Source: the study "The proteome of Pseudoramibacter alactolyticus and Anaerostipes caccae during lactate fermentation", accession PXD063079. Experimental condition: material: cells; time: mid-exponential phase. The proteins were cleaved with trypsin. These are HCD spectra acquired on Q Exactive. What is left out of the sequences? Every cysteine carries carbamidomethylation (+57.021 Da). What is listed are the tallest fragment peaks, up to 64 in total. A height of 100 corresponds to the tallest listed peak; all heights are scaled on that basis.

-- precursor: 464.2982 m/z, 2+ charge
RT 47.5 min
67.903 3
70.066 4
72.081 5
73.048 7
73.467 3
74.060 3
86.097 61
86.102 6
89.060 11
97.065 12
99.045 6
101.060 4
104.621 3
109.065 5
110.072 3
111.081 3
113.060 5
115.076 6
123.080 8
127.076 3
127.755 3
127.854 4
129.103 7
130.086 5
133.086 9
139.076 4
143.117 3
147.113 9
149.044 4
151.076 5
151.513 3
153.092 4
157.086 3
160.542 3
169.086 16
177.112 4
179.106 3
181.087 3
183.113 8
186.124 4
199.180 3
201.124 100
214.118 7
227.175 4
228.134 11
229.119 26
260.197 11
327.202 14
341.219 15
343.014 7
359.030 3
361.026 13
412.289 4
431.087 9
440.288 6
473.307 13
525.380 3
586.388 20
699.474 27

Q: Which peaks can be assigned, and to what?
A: 147.113 is y1 +K, 260.197 is y2 +L, 473.307 is y4 +NV, 586.388 is y5 +L, 699.474 is y6 +L, 229.119 is b2 +DL, 129.103 is y1-H2O, 130.086 is y1-NH3, 201.124 is a2, 186.124 is internal-NV-CO, 199.180 is internal-LL-CO, 214.118 is internal-NV, 227.175 is internal-LL, 228.134 is internal-LN, 327.202 is internal-LNV, 341.219 is internal-LLN, 440.288 is internal-LLNV, 72.081 is immonium V, 86.097 is immonium L/I

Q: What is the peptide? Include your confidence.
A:
- DLLLNVLK: 98%

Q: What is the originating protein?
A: PTS system, beta-glucoside-specific, IIABC component (ANACAC_02945, B0MHI3, Anaerostipes caccae), residues 638 to 645 (not unique: other genes encoding it, 1).